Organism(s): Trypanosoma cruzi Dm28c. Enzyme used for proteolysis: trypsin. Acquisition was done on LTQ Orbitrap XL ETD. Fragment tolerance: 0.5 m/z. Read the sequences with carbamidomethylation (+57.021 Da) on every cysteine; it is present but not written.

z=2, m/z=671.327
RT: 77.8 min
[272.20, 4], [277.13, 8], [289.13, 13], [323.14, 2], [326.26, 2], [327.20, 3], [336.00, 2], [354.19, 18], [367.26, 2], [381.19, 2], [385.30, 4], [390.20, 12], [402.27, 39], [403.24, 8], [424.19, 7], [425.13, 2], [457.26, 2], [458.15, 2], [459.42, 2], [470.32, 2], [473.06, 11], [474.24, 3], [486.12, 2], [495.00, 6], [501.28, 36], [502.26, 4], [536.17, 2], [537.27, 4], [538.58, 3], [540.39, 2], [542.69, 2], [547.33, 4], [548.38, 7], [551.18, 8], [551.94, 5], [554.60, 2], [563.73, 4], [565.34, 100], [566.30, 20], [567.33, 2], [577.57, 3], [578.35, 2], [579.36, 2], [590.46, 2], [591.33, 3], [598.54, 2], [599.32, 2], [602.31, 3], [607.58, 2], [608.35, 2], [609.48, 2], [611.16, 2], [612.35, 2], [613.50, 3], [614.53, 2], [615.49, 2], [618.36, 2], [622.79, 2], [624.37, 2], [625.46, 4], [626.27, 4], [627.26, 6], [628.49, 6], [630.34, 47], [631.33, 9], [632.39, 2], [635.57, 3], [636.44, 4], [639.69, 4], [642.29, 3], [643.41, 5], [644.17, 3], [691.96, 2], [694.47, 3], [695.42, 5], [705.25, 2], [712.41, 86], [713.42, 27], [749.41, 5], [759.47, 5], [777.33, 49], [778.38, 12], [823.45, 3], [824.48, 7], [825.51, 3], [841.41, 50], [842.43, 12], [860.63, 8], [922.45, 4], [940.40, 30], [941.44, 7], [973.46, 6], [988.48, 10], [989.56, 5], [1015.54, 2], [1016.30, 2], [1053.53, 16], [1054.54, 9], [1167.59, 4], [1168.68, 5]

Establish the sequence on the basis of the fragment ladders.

Given a precursor m/z of 671.327 and a charge of 2+, the neutral mass equals 1340.639 Da.

From the C-terminus, the y series, with water plus one proton (19.018) as its origin:
y2 289.13: +270.11 = maybe N + R; order not shown
y3 402.27: +113.14 = L/I
y4 565.34: +163.07 = Y
y5 712.41: +147.07 = F
y6 841.41: +129.00 = E
y7 988.48: +147.07 = F
What remains between the final y ion and the whole peptide (MH+)? 353.17 = a gap, not read here

b-ion ladder, read starting at the N-terminus, from a single proton (1.007):
b ion 354.19: +353.18 = a gap, not read here
b ion 501.28: +147.09 = F
b ion 630.34: +129.06 = E
b ion 777.33: +146.99 = F
b ion 940.40: +163.07 = Y
b ion 1053.53: +113.13 = L/I
b ion 1167.59: +114.06 = N
(MH+ - H2O) less the final b ion: 156.05 = R

Together the steps give [gap 353.18]FEFYLNR, with each open stretch written as its mass. Read L as L or I.

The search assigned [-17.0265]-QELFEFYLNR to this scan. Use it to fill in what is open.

[-17.0265]-QEL accounts for the 353.18 gap (calc. 353.159).
The whole peptide comes to 1340.640 Da, against 1340.639 measured.

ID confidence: 99%
Annotation:
ion	m/z
y4	565.34
y5	712.41
y6	841.41
b6	777.33
b5	630.34
y3	402.27
b4	501.28
b7	940.40
y5 13C	713.42
y4 13C	566.30
b3	354.19
b8	1053.53
y2	289.13
b6 13C	778.38
y6 13C	842.43
y7	988.48
b8 13C	1054.54
b5 13C	631.33
y3 13C	403.24
b7 13C	941.44
y4-NH3	548.38
y6-NH3	824.48
y7 13C	989.56
a6	749.41
y5-NH3	695.42
b4 13C	502.26
y4-H2O	547.33
b9	1167.59
b7-H2O	922.45
y2-NH3	272.20
y3-NH3	385.30
a5	602.31
y6-H2O	823.45
y6-NH3 13C	825.51
a3	326.26